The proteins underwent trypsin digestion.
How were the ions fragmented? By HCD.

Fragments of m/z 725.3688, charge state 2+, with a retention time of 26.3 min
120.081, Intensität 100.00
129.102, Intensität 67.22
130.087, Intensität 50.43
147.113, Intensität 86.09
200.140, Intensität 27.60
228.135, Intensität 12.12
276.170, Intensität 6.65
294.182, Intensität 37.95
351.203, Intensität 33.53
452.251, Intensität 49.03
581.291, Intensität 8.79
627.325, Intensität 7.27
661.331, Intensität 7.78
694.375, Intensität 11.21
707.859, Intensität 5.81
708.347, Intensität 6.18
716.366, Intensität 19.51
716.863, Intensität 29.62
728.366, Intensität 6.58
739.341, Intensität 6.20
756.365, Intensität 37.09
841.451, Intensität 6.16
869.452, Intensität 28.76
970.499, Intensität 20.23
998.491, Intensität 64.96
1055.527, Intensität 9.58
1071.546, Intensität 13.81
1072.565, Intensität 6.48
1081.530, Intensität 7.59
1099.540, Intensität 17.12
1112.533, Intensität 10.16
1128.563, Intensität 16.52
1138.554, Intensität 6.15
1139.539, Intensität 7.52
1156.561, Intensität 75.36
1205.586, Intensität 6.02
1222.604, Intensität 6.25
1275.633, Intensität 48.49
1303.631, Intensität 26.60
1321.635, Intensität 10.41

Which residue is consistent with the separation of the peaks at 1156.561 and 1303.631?
A residue mass of 147.068, that of phenylalanine (F), matches the observed gap of 147.070.

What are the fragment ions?
120.081 [imm. F], 129.102 [y1-H2O], 130.087 [y1-NH3], 147.113 [y1], 200.140 [a2], 228.135 [b2], 276.170 [y2-H2O], 294.182 [y2], 351.203 [y3], 452.251 [y4], 581.291 [y5], 627.325 [b5], 694.375 [y6], 716.366 [precursor-H2O^2+], 716.863 [precursor-NH3^2+], 728.366 [a6], 739.341 [b6-NH3], 756.365 [b6], 841.451 [a7], 869.452 [b7], 970.499 [a8], 998.491 [b8], 1071.546 [a9], 1081.530 [b9-H2O], 1099.540 [b9], 1128.563 [a10], 1138.554 [b10-H2O], 1139.539 [b10-NH3], 1156.561 [b10], 1205.586 [y10-NH3], 1222.604 [y10], 1275.633 [a11], 1303.631 [b11]

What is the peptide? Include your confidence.
NLNREELETGFK, probability 0.99